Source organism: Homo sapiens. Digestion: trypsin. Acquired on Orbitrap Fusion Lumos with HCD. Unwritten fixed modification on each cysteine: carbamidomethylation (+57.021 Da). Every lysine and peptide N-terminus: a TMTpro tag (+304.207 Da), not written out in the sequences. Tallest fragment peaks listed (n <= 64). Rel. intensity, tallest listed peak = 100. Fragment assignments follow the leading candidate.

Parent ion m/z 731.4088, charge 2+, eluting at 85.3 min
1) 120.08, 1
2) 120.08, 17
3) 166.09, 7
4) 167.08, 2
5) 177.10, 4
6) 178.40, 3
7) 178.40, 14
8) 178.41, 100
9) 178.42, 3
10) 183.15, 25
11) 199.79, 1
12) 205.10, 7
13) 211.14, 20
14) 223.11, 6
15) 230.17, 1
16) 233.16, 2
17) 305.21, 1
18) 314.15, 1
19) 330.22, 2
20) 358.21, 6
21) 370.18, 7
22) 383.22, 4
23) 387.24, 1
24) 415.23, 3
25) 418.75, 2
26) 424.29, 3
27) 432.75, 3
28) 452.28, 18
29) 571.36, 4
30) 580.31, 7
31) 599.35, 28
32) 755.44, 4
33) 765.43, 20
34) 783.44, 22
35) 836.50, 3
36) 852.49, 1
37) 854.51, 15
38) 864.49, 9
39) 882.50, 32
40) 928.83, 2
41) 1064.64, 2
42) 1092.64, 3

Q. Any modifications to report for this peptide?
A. None.

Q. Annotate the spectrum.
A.
166.09,y1+
223.11,y2+
370.18,y3+
580.31,y5+
452.28,b1+
599.35,b2+
783.44,b4+
882.50,b5+
1092.64,b7+
205.10,y2-H2O+
765.43,b4-H2O+
864.49,b5-H2O+
424.29,a1+
571.36,a2+
755.44,a4+
854.51,a5+
1064.64,a7+
183.15,PL-CO internal
211.14,PL internal
358.21,PLF internal
415.23,PLFG internal
120.08,immonium F
305.21,cleaved tag

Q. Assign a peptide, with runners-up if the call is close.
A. FFPSVPLFGF - 99%

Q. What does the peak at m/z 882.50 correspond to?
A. At m/z 882.50 the ion is b5+, which denotes the first 5 residues (FFPSV), charge 1+.

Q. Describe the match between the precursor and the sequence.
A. Referenced to the computed m/z of 731.4087, the error is +0.1 ppm.

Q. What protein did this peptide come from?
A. F-box only protein 22 (FBXO22, Q8NEZ5), residues 348 to 357.